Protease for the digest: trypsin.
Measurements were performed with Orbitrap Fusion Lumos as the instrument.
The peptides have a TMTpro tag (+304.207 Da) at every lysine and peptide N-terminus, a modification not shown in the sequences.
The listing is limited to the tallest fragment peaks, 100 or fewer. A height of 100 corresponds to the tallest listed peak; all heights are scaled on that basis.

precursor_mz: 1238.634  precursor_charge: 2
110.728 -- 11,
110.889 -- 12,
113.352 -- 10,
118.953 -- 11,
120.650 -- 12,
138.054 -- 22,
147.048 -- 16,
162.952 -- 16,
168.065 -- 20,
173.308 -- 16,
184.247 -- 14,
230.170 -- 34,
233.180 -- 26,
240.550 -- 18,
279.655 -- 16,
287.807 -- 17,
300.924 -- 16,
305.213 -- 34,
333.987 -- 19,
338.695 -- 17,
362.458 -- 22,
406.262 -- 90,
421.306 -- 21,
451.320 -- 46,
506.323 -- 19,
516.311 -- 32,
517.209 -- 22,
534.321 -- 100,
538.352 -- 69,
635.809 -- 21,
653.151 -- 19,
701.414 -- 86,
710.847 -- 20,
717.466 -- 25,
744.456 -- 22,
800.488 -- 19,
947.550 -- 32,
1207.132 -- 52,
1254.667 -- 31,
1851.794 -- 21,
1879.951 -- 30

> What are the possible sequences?
TQPIM[+15.9949]DTDGSYFVYSK
Estimated probability: 0.99

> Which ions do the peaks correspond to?
534.321 (b_2); 406.262 (b_1); 701.414 (y_3); 538.352 (y_2); 451.320 (y_1); 305.213 (cleaved tag); 516.311 (b_2-H2O); 947.550 (y_5); 1254.667 (y_8); 744.456 (b_4); 800.488 (y_4); 506.323 (a_2)

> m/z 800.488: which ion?
The peak at m/z 800.488 is y_4: the last 4 residues (VYSK), charge 1+.

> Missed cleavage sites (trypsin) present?
The peptide contains none.

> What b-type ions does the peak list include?
b1, b2 and b4.

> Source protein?
Anti-H5N1 hemagglutinin monoclonal anitbody H5M9 heavy chain (U5LP42), residues 410 to 425 (not unique: other genes encoding it, 3).